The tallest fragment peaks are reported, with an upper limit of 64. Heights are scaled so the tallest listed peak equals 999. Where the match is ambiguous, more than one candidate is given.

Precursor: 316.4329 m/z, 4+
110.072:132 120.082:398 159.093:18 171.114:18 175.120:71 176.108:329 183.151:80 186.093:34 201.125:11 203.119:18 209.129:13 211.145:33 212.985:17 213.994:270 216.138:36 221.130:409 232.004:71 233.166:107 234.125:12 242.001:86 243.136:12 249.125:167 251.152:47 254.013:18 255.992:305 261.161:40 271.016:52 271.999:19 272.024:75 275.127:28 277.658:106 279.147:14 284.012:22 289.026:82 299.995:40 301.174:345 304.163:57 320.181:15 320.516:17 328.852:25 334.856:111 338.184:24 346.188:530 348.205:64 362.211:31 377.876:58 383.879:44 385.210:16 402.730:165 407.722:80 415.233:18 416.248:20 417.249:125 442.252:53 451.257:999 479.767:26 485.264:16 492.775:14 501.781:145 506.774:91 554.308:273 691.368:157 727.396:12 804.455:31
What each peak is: 175.120 is y1+ +R; 304.163 is y2+ +E; 417.249 is y3+ +L; 209.129 is y3++; 554.308 is y4+ +H; 277.658 is y4++; 691.368 is y5+ +H; 346.188 is y5++; 804.455 is y6+ +L; 402.730 is y6++; 451.257 is y7++ +P; 301.174 is y7+++; 501.781 is y8++ +T; 334.856 is y8+++; 383.879 is y9+++ +F; 261.161 is b2+ +LF; 362.211 is b3+ +T; 442.252 is y7-H2O++; 492.775 is y8-H2O++; 233.166 is a2+; 183.151 is internal-PL-CO; 211.145 is internal-PL; 221.130 is internal-FT-CO; 243.136 is internal-LE; 249.125 is internal-FT; 251.152 is internal-LH; 275.127 is internal-HH; 348.205 is internal-PLH; 485.264 is internal-PLHH; 727.396 is internal-PLHHLE; 110.072 is imm H; 120.082 is imm F
Top hit: LFTPLHHLER
Confidence: 99%
Lower-ranked matches: nothing close
Share of listed intensity explained: 71%; Backbone bonds with an ion: 9 of 9; Species: Homo sapiens

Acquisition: Source organism: Homo sapiens. Precursors were fragmented using HCD.